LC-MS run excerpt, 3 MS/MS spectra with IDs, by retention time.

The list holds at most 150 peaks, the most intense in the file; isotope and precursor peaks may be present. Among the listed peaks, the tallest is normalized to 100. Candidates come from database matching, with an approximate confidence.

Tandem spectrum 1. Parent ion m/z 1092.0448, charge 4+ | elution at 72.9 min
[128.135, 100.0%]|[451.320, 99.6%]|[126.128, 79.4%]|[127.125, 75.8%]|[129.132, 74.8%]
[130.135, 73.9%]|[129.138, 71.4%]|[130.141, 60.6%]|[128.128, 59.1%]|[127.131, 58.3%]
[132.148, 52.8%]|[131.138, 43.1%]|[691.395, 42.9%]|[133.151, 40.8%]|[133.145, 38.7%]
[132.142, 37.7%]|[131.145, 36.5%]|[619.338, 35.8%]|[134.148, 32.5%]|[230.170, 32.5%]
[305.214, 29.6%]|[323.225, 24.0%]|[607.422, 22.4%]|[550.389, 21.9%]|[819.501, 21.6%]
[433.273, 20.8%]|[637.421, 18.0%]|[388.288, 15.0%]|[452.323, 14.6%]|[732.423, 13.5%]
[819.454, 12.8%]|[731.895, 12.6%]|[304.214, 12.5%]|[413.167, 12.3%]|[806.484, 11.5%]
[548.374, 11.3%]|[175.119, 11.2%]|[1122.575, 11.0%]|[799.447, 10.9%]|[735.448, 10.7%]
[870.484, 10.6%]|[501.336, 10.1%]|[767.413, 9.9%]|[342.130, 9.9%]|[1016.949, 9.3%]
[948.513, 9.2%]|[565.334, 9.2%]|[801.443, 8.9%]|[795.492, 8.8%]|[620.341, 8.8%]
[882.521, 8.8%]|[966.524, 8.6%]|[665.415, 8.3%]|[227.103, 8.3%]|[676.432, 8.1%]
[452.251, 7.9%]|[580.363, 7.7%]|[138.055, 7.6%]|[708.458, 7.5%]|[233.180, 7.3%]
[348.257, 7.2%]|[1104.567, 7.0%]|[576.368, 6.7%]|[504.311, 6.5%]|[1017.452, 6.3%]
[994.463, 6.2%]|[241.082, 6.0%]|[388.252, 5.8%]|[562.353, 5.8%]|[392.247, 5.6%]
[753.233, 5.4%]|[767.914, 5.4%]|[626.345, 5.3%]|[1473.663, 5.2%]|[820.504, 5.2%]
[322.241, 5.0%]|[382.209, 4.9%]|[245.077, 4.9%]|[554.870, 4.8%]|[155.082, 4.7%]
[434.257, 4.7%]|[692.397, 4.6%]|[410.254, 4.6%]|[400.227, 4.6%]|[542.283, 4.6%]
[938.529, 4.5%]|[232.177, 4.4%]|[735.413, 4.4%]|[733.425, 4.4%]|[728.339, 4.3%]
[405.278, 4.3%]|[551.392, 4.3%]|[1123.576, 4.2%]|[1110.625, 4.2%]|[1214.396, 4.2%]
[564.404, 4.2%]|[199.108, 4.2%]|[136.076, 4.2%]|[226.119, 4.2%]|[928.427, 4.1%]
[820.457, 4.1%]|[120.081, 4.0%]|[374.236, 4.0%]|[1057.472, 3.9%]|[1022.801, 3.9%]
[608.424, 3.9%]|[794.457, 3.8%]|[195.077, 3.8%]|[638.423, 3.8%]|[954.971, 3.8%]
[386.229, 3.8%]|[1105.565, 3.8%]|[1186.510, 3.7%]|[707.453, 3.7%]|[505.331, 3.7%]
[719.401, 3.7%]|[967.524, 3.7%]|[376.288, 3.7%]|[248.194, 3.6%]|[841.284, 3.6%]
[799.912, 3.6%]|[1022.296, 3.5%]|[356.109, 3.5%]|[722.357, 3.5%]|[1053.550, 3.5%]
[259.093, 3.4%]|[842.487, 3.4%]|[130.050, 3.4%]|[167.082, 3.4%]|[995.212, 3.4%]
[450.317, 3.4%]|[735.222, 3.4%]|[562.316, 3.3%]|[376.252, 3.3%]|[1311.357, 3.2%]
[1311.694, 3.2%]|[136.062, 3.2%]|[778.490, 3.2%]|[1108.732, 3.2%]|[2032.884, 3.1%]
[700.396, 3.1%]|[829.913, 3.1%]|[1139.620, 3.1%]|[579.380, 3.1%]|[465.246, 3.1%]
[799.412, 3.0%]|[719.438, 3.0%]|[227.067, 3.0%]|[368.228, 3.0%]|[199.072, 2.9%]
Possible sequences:
  (tmtpro)-QADLSFSS(ph)PVEM(ox)K(tmtpro)NEK(tmtpro)S(ph)EEEQSSASVK(tmtpro) with an M+1 precursor [0.85]
Molecular formula: C155[13C]28H301N37[15N]8O69P2S
Bonds covered: 14 of 26
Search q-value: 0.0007
Protein's organism: Mus musculus
Observed mass: 4364.150 Da (M+1 peak)
Marked peaks:
  120.081 F immonium
  126.128 reporter ion
  127.125 reporter ion
  127.131 reporter ion
  128.128 reporter ion
  128.135 reporter ion
  129.132 reporter ion
  129.138 reporter ion
  130.135 reporter ion
  130.141 reporter ion
  131.138 reporter ion
  131.145 reporter ion
  132.142 reporter ion
  132.148 reporter ion
  133.145 reporter ion
  133.151 reporter ion
  134.148 reporter ion
  305.214 whole tag
  405.278 a1+
  433.273 b1+
  451.320 y1+
  452.323 y1+ isotope
  504.311 b2+
  550.389 y2+
  551.392 y2+ isotope
  619.338 b3+
  620.341 b3+ isotope
  637.421 y3+
  638.423 y3+ isotope
  708.458 y4+
  732.423 b4+
  733.425 b4+ isotope
  795.492 y5+
  801.443 b5-H2O+
  819.454 b5+
  820.457 b5+ isotope
  882.521 y6+
  938.529 a6+
  948.513 b6-H2O+
  966.524 b6+
  967.524 b6+ isotope
  1053.550 b7+
  1122.575 b8-H3PO4+
  1123.576 b8-H3PO4+ isotope
  1139.620 y8+

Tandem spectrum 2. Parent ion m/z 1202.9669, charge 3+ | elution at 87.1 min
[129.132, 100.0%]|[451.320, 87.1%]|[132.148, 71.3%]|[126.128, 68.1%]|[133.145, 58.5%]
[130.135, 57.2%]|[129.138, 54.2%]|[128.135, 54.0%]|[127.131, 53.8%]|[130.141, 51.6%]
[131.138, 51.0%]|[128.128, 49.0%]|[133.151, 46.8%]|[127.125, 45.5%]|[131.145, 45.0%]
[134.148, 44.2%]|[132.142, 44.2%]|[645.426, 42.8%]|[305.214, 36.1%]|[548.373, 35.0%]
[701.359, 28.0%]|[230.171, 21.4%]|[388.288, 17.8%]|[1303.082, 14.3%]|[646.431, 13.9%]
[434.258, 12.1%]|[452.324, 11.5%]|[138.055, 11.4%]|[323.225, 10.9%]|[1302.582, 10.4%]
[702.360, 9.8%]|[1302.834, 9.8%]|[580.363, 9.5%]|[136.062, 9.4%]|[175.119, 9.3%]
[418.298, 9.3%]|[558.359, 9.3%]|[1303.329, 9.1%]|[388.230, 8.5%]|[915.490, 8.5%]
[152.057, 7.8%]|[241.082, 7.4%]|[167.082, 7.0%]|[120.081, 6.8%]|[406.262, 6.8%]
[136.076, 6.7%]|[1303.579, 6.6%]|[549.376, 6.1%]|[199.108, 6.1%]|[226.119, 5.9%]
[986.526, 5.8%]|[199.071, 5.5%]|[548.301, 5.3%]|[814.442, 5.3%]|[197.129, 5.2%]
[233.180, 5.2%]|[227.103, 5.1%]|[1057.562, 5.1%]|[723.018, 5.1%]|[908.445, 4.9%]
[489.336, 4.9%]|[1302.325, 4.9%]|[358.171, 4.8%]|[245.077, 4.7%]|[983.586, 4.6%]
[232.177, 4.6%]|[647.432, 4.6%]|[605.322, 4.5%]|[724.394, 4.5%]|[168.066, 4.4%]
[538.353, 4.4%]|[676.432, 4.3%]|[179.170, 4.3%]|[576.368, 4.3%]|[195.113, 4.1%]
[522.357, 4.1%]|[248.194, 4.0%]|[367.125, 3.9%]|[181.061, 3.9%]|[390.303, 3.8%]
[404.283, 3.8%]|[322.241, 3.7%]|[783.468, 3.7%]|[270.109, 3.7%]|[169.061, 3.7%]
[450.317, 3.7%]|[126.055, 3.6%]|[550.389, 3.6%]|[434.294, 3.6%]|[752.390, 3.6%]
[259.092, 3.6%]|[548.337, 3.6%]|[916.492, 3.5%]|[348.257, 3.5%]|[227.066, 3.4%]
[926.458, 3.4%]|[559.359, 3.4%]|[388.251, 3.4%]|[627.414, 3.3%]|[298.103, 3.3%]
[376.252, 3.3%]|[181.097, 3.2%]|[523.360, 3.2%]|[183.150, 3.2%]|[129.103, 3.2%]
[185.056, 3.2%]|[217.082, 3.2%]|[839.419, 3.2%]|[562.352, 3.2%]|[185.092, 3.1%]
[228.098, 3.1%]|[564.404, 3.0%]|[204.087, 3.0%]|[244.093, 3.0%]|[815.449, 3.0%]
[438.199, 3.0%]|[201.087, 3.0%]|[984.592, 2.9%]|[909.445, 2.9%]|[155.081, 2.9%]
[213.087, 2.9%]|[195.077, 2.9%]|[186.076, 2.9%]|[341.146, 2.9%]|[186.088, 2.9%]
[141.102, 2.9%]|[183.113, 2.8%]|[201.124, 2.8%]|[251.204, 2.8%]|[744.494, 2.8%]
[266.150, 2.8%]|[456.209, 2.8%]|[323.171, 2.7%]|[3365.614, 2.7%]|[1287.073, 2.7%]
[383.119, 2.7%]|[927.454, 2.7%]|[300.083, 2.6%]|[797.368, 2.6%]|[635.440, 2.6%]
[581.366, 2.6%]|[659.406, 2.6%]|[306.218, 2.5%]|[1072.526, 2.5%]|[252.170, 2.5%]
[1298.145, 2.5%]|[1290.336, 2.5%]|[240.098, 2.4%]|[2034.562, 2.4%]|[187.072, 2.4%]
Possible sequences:
  (tmtpro)-ENGFSSPPRIK(tmtpro)DEPEDDGYFAPPK(tmtpro) with an M+2 precursor [0.90]
Molecular formula: C144[13C]21H249N33[15N]6O50
Bonds covered: 9 of 23
Protein's organism: Mus musculus
Observed mass: 3605.879 Da (M+2 peak)
Marked peaks:
  120.081 F immonium
  126.128 reporter ion
  127.125 reporter ion
  127.131 reporter ion
  128.128 reporter ion
  128.135 reporter ion
  129.132 reporter ion
  129.138 reporter ion
  130.135 reporter ion
  130.141 reporter ion
  131.138 reporter ion
  131.145 reporter ion
  132.142 reporter ion
  132.148 reporter ion
  133.145 reporter ion
  133.151 reporter ion
  134.148 reporter ion
  136.076 Y immonium
  266.150 int(APP)
  305.214 whole tag
  306.218 whole tag isotope
  406.262 a1+
  434.258 b1+
  434.294 y1-NH3+
  451.320 y1+
  452.324 y1+ isotope
  548.301 b2+
  548.373 y2+
  549.376 y2+ isotope
  605.322 b3+
  627.414 y3-H2O+
  645.426 y3+
  646.431 y3+ isotope
  647.432 y3+ 2nd isotope
  724.394 a4+
  752.390 b4+
  839.419 b5+
  908.445 b6-H2O+
  909.445 b6-H2O+ isotope
  926.458 b6+
  927.454 b6+ isotope

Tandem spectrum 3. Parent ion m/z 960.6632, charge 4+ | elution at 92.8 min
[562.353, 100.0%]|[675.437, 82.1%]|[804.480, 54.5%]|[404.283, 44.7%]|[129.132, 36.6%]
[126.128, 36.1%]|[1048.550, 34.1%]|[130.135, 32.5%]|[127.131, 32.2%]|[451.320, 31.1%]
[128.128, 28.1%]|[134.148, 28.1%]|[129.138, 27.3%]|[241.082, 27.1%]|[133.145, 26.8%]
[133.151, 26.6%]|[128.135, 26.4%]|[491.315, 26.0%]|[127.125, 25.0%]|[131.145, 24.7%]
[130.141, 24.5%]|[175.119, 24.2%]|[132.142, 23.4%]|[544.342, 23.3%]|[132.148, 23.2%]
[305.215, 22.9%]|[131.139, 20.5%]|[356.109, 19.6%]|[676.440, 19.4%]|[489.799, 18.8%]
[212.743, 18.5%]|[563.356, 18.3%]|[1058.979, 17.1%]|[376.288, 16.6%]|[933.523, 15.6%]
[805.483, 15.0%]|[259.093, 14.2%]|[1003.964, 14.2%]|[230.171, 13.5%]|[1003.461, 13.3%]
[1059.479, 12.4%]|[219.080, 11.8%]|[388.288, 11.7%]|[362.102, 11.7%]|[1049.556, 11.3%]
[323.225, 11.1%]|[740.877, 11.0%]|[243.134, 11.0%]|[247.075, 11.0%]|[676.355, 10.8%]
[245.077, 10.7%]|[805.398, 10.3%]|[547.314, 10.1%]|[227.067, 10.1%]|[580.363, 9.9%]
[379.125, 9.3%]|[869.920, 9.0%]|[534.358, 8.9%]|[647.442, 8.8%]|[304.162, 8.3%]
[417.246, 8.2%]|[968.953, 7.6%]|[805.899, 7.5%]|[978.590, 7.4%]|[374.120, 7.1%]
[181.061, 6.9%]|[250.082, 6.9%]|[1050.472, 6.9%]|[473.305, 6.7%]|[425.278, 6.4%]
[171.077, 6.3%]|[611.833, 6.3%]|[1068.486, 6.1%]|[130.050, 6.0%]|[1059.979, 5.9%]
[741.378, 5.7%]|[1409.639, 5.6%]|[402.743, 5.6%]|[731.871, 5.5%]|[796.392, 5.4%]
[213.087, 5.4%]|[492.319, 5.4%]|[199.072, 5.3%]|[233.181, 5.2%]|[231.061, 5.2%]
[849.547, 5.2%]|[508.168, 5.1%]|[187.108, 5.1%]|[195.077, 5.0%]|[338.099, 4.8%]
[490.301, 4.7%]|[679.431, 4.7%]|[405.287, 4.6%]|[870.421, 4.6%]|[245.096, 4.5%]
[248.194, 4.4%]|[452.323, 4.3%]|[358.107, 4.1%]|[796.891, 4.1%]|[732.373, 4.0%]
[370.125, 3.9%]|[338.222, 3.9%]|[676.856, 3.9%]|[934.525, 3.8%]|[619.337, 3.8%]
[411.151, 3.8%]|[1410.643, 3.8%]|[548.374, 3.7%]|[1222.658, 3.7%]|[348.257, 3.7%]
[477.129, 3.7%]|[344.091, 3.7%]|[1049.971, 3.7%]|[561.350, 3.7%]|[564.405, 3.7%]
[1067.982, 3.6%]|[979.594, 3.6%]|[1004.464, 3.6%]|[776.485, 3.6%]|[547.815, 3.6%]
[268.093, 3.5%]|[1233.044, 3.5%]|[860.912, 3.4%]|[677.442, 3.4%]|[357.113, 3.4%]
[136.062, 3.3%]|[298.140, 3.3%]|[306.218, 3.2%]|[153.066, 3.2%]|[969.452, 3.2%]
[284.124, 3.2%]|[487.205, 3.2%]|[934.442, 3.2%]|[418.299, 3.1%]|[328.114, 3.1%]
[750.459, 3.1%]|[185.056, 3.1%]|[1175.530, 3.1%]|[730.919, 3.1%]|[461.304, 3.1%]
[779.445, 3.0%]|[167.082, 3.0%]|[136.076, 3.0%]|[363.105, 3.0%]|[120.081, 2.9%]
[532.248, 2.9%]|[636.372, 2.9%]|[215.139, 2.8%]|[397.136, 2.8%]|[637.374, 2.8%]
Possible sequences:
  (tmtpro)-VSALEEDMDDVES(ph)S(ph)EEEEEEDEK(tmtpro)LER with an M+1 precursor [0.99]
Molecular formula: C138[13C]14H244N32[15N]4O72P2S
Bonds covered: 20 of 25
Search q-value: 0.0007
Protein's organism: Mus musculus
Observed mass: 3838.624 Da (M+1 peak)
Marked peaks:
  126.128 reporter ion
  127.125 reporter ion
  127.131 reporter ion
  128.128 reporter ion
  128.135 reporter ion
  129.132 reporter ion
  129.138 reporter ion
  130.135 reporter ion
  130.141 reporter ion
  131.139 reporter ion
  131.145 reporter ion
  132.142 reporter ion
  132.148 reporter ion
  133.145 reporter ion
  133.151 reporter ion
  134.148 reporter ion
  175.119 y1+
  215.139 int(LE-CO)
  219.080 int(DM-CO)
  227.067 int(ED-H2O)
  231.061 int(DD)
  241.082 int(EE-H2O)
  243.134 int(LE)
  245.077 int(ED)
  247.075 int(DM)
  259.093 int(EE)
  304.162 y2+
  305.215 whole tag
  306.218 whole tag isotope
  356.109 int(EED-H2O)
  357.113 int(EED-H2O) isotope
  362.102 int(DMD)
  363.105 int(DMD) isotope
  374.120 int(EED)
  376.288 a1+
  404.283 b1+
  405.287 b1+ isotope
  417.246 y3+
  425.278 y4++
  473.305 b2-H2O+
  477.129 int(DMDD)
  487.205 int(LEED)
  489.799 y5++
  490.301 y5++ isotope
  491.315 b2+
  492.319 b2+ isotope
  534.358 a3+
  544.342 b3-H2O+
  547.314 y6++
  547.815 y6++ isotope
  562.353 b3+
  563.356 b3+ isotope
  611.833 y7++
  647.442 a4+
  675.437 b4+
  676.355 y8++
  676.440 b4+ isotope
  676.856 y8++ isotope
  677.442 b4+ 2nd isotope
  731.871 y9-H2O++
  732.373 y9-H2O++ isotope
  740.877 y9++
  741.378 y9++ isotope
  776.485 a5+
  796.392 y10-H2O++
  796.891 y10-H2O++ isotope
  804.480 b5+
  805.398 y10++
  805.483 b5+ isotope
  805.899 y10++ isotope
  849.547 y4+
  860.912 y11-H2O++
  869.920 y11++
  870.421 y11++ isotope
  933.523 b6+
  934.442 y12++
  934.525 b6+ isotope
  968.953 y13-H3PO4++
  969.452 y13-H3PO4++ isotope
  978.590 y5+
  979.594 y5+ isotope
  1048.550 b7+
  1049.556 b7+ isotope
  1222.658 y7+
  1409.639 b10+
  1410.643 b10+ isotope

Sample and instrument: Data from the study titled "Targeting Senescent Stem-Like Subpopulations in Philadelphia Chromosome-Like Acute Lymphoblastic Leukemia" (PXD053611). Source species: Mus musculus. Experimental condition: run type: fraction series; material: leukemia cells from xenograft; health: CRLF2-rearranged Ph-like B-cell acute lymphoblastic leukemia; treatment: ruxolitinib in vivo; extract: TiO2 phosphopeptide enrichment; mixed channels: ruxolitinib 0, 3, 7, 28, 56 days in two xenograft models; fraction: 5. Proteins were proteolysed with trypsin. The peptide ions were fragmented by HCD; the mass spectrometer was Q Exactive HF.